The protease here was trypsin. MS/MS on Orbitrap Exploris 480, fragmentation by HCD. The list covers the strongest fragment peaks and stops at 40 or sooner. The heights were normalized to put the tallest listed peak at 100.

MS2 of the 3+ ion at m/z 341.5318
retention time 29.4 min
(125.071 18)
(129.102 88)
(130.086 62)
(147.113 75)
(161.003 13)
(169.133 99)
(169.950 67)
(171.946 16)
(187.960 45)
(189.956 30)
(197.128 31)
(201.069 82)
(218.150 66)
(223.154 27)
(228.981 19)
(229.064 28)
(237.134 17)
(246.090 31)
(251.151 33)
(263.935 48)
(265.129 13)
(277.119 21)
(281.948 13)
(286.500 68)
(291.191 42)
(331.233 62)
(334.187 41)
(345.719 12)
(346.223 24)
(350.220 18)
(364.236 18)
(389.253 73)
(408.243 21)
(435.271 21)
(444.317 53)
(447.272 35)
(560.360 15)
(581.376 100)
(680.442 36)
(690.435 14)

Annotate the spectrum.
[(147.113, "y1+ +K"), (218.150, "y2+ +A"), (331.233, "y3+ +L"), (444.317, "y4+ +I"), (581.376, "y5+ +H"), (291.191, "y5++"), (680.442, "y6+ +V"), (389.253, "y7++ +P"), (246.090, "b2+ +MN"), (129.102, "y1-H2O+"), (130.086, "y1-NH3+"), (229.064, "b2-NH3+"), (334.187, "int. PVH"), (350.220, "int. VHI"), (364.236, "int. HIL"), (435.271, "int. HILA"), (447.272, "int. PVHI")]

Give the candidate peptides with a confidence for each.
MNPVHILAK 0.99

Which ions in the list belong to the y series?
y1, y2, y3, y4, y5, y6 and y7.

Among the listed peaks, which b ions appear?
b2.